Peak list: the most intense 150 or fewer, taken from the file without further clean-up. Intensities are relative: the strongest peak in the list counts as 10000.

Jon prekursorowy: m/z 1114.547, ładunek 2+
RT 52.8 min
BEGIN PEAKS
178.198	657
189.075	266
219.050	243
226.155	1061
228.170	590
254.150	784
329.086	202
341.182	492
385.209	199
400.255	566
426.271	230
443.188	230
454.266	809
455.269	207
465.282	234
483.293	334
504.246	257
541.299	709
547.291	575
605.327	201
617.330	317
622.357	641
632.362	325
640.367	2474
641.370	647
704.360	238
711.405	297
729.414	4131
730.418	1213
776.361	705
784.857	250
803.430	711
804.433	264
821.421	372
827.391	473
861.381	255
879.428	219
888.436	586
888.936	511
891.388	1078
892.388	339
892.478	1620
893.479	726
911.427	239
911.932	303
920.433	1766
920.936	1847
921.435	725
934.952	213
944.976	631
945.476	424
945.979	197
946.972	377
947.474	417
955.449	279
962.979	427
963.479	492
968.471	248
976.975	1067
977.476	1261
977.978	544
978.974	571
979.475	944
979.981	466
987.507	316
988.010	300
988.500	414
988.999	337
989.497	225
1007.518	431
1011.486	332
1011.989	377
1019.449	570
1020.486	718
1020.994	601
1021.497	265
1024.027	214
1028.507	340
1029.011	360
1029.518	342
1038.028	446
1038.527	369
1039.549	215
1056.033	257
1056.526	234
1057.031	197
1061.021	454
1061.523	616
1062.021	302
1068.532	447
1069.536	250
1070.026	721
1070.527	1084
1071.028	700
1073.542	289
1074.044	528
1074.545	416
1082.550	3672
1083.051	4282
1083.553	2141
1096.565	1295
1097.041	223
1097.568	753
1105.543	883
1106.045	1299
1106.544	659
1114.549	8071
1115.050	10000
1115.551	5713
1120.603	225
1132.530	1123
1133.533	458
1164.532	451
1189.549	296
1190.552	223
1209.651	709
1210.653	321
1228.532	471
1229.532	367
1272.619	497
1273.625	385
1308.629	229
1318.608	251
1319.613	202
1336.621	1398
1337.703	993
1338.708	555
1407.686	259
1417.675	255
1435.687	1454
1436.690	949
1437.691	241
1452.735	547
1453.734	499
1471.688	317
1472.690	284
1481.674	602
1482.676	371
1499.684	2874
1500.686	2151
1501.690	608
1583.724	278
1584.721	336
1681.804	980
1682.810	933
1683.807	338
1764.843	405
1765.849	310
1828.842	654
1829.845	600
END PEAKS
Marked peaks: 632.362 y6, 729.414 y7 +P, 892.478 y8 +Y, 1039.549 y9 +F, 1096.565 y10 +G, 1209.651 y11 +L, 605.327 y11++, 1337.703 y13 +GA, 1452.735 y14 +D, 1681.804 y17 +GGD, 1828.842 y18 +M[+15.9949], 978.974 y19++ +K, 1028.507 y20++ +V, 400.255 b4, 547.291 b5 +M[+15.9949], 776.361 b8 +GGD, 891.388 b9 +D, 1019.449 b11 +GA, 1132.530 b12 +L, 1189.549 b13 +G, 1336.621 b14 +F, 1499.684 b15 +Y, 920.433 b18++ +PKD, 976.975 b19++ +I, 1020.486 b20++ +S, 1070.026 b21++ +V, 711.405 y7-H2O, 1764.843 y18-CH4SO, 946.972 y19-CH4SO++, 1070.527 y21-NH3++, 254.150 b3-H2O, 483.293 b5-CH4SO, 827.391 b9-CH4SO, 955.449 b11-CH4SO, 1068.532 b12-CH4SO, 1272.619 b14-CH4SO, 1318.608 b14-H2O, 1435.687 b15-CH4SO, 1481.674 b15-H2O, 911.427 b18-H2O++, 1011.486 b20-H2O++, 1061.021 b21-H2O++, 1308.629 a14, 1471.688 a15, 1082.550 prec-CH4SO++, 1105.543 prec-H2O++, 1114.549 prec++, 226.155 internal PK, 228.170 internal VK, 341.182 internal PKD, 454.266 internal PKDI, 504.246 internal YPKD, 541.299 internal PKDIS, 640.367 internal PKDISV, 455.269 internal PKDI M+1, 641.370 internal PKDISV M+1, 730.418 y7 M+1, 892.388 b9 M+1, 893.479 y8 M+1, 911.932 b18-H2O++ M+1, 920.936 b18++ M+1, 921.435 b18++ M+2, 947.474 y19-CH4SO++ M+1, 977.476 b19++ M+1, 977.978 b19++ M+2, 979.475 y19++ M+1, 979.981 y19++ M+2, 1011.989 b20-H2O++ M+1, 1020.994 b20++ M+1, 1021.497 b20++ M+2, 1029.011 y20++ M+1, 1029.518 y20++ M+2, 1061.523 b21-H2O++ M+1, 1062.021 b21-H2O++ M+2, 1069.536 b12-CH4SO M+1, 1071.028 y21-NH3++ M+1, 1083.051 prec-CH4SO++ M+1, 1083.553 prec-CH4SO++ M+2, 1097.568 y10 M+1, 1106.045 prec-H2O++ M+1, 1106.544 prec-H2O++ M+2, 1115.050 prec++ M+1, 1115.551 prec++ M+2, 1133.533 b12 M+1, 1190.552 b13 M+1, 1210.653 y11 M+1, 1273.625 b14-CH4SO M+1, 1319.613 b14-H2O M+1, 1338.708 y13 M+1, 1436.690 b15-CH4SO M+1, 1437.691 b15-CH4SO M+2, 1453.734 y14 M+1, 1472.690 a15 M+1, 1482.676 b15-H2O M+1, 1500.686 b15 M+1, 1501.690 b15 M+2, 1682.810 y17 M+1, 1683.807 y17 M+2, 1765.849 y18-CH4SO M+1, 1829.845 y18 M+1
Suggested sequence: ATVKM[+15.9949]GGDDGALGFYPKDISVA
Confidence: secure, 99%
Modified residues: oxidation on M5
Theoretical neutral mass: 2227.0831 Da
Explained intensity: 86%
Backbone bonds with an ion: 16 of 21
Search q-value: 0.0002
Source protein: Plastocyanin, chloroplastic (PETE, Q9SXW9)
Location: 72-93
Species: Physcomitrium patens
Order taken from the database: A1-T2, G6-D8, G10-A11, K17-D18

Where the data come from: The sample under study is from Physcomitrium patens. Recorded for this sample: material: gametophore; extract: endogenous peptides. Data were acquired on peptides that had not been treated with a protease. For these measurements the instrument was Q Exactive HF and fragmentation was done by HCD.